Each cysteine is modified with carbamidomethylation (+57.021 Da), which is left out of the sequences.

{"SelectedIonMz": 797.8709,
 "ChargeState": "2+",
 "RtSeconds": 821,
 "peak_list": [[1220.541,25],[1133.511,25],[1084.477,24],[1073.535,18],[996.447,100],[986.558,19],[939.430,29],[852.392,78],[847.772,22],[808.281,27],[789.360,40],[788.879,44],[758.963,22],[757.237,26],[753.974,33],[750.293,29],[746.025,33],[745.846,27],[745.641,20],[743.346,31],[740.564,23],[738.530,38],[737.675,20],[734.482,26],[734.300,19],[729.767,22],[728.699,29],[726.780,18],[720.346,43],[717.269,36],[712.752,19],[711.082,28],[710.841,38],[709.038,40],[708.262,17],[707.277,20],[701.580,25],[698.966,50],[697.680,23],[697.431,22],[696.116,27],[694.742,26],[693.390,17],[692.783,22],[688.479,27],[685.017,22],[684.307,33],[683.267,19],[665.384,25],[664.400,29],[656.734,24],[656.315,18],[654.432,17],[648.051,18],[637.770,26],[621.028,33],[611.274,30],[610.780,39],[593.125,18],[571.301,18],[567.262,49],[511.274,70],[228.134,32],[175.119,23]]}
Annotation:
175.119: y1 +R
511.274: y4 +HQA
852.392: y7 +PED
939.430: y8 +S
996.447: y9 +G
1133.511: y10 +H
567.262: y10++
1220.541: y11 +S
610.780: y11++
684.307: y12++ +F
228.134: b2 +LN
656.315: b6
743.346: b7 +S
1084.477: b10 +PED
611.274: b11++ +H
788.879: precursor-H2O++
789.360: precursor-NH3++
Proposed sequence: LNFSHGSPEDHQAR
Confidence: firm
Calculated monoisotopic mass: 1593.7284 Da
Bonds covered: 9 of 13

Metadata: Digested with trypsin. MS2 spectra: HCD, acquired on LTQ Orbitrap Elite.